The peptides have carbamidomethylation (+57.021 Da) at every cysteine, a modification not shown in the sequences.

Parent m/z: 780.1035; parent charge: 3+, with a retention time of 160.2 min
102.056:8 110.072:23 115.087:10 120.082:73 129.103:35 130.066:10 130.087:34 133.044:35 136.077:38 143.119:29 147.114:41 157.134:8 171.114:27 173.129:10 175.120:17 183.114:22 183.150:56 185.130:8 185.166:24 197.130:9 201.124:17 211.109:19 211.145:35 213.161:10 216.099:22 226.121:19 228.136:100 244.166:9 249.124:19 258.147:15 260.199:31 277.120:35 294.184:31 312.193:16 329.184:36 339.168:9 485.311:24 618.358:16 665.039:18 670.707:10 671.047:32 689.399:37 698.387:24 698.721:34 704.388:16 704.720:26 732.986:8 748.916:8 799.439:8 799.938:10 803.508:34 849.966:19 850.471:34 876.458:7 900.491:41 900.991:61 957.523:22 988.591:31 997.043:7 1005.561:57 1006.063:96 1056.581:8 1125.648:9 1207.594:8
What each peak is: {"110.07": "immonium H", "120.08": "immonium F", "129.10": "y1-H2O", "130.09": "y1-NH3", "147.11": "y1", "211.11": "b2-NH3", "228.14": "b2", "260.20": "y2", "294.18": "TPL-H2O internal", "312.19": "TPL internal", "329.18": "b3", "670.71": "y19(3+)", "704.39": "y20(3+)", "704.72": "y20(3+) iso1", "748.92": "y14(2+)", "799.44": "y15(2+)", "799.94": "y15(2+) iso1", "803.51": "y7", "849.97": "y16(2+)", "850.47": "y16(2+) iso1", "900.49": "y17(2+)", "900.99": "y17(2+) iso1", "988.59": "y9", "997.04": "y19-NH3(2+)", "1005.56": "y19(2+)", "1006.06": "y19(2+) iso1", "1125.65": "y10"}
Leading candidate: INTPLTTTSGNLHGQPVSFLLK, probability 99%
Chemical formula: C105H172N28O32 | Monoisotopic mass: 2337.2692 Da | Precursor error: +8.3 ppm | Share of listed intensity explained: 55% | Protein: Arginase-1 (ARG1, P05089) | Species: Homo sapiens | Precursor neutral mass: 2337.289 Da | Order not shown by the fragments: I1-N2, P4-L5, S9-L12, G14-Q15, P16-L20

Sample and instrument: Organism(s): Homo sapiens. The sample: method: Q Exactive, LC-MS/MS. Ion dissociation was performed by HCD.